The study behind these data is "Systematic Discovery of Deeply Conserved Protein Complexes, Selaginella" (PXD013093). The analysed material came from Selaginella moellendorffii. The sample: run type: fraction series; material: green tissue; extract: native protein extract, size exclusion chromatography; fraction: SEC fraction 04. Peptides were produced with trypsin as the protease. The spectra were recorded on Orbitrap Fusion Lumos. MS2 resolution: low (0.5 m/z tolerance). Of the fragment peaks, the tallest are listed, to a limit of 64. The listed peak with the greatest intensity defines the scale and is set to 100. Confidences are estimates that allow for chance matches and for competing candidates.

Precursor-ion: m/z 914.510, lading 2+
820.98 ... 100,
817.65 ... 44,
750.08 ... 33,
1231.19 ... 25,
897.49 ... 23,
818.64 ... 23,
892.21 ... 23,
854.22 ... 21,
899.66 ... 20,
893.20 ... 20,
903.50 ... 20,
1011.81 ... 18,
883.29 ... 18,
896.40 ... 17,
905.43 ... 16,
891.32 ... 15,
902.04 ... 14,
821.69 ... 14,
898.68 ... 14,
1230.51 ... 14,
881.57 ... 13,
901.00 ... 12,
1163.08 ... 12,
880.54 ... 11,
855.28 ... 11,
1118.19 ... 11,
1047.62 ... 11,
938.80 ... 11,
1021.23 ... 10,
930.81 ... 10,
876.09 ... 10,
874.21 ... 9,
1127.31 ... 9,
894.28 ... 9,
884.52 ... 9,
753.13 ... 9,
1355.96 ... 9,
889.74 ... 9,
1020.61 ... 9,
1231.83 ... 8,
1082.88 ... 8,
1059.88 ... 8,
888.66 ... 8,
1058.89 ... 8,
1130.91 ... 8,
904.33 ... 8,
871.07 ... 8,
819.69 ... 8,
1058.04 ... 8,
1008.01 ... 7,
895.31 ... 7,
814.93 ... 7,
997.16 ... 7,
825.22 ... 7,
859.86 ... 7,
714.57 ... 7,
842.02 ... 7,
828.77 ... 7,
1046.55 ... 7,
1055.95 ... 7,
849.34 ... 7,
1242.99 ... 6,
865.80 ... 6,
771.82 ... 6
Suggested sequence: SAQDIALAQLPPTHPIR, probable, 90%
Elemental formula: C81H134N24O24
Share of listed intensity explained: 16%
Backbone bonds with an ion: 5 of 16
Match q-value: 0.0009
Protein: 14-3-3 domain-containing protein (SELMODRAFT_184464, D8R448)
Position in protein: 157-173
Peak labels: 817.65 = y(7); 930.81 = y(8); 1058.89 = y(9); 1242.99 = y(11); 771.82 = y(14)²⁺; 1011.81 = b(10); 880.54 = b(9)-H2O; 881.57 = b(9)-NH3; 818.64 = y(7) 13C